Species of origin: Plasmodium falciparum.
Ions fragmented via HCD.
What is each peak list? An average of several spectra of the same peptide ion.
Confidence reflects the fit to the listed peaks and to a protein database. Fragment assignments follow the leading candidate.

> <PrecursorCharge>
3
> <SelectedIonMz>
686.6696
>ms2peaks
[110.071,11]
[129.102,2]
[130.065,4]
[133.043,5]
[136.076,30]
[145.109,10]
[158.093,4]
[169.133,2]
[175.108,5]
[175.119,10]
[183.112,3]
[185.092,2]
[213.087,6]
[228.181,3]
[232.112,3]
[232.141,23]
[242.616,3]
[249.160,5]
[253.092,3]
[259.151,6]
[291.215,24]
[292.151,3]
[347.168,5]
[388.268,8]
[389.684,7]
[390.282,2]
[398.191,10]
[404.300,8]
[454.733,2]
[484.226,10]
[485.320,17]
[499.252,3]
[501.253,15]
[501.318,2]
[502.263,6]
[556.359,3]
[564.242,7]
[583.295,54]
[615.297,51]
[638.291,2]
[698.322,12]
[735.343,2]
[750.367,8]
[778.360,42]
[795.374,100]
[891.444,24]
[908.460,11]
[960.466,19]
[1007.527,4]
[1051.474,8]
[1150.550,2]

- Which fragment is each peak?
  175.119,y1
232.141,y2
347.168,y3
484.226,y4
242.616,y4²⁺
583.295,y5
292.151,y5²⁺
698.322,y6
795.374,y7
398.191,y7²⁺
908.460,y8
454.733,y8²⁺
1007.527,y9
259.151,b1
501.253,b3
615.297,b4
778.360,b5
891.444,b6
1051.474,b7
1150.550,b8
158.093,y1-NH3
750.367,a5
185.092,PD-CO internal
213.087,PD internal
253.092,HD internal
564.242,PDVHD internal
110.071,Imm-H
133.043,Imm-C(cam)
136.076,Imm-Y
145.109,whole tag
502.263,b3 iso1

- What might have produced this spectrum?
  - (+144.10)-NNQNYLC(+57.02)VIPDVHDGR (near certain)

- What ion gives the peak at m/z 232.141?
  Identity of m/z 232.141: y2 - the last 2 residues (GR), charge 1+.

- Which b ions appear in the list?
  b1, b3, b4, b5, b6, b7 and b8.